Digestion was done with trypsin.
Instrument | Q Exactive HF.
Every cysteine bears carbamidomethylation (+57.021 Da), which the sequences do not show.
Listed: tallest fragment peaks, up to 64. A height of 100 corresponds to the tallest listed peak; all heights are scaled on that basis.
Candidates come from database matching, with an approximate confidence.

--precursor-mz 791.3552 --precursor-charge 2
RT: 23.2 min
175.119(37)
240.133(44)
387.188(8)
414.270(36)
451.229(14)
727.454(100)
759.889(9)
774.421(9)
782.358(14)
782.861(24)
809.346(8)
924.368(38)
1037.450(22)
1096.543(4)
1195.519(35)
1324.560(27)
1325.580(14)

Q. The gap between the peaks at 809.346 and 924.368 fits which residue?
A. Gap 115.022: aspartate (D), residue mass 115.027.

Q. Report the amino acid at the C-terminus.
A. R (arginine).

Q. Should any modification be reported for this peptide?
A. No, nothing to report.

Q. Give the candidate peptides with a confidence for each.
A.
* EKESAIDDQDFER - 99%

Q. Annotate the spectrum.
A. [(175.119, "y1"), (240.133, "b2-18"), (387.188, "b3"), (451.229, "y3"), (809.346, "y6"), (924.368, "y7"), (1037.450, "y8"), (1195.519, "y10"), (1324.560, "y11")]

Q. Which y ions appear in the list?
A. y1, y3, y6, y7, y8, y10 and y11.

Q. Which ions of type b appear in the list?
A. b3.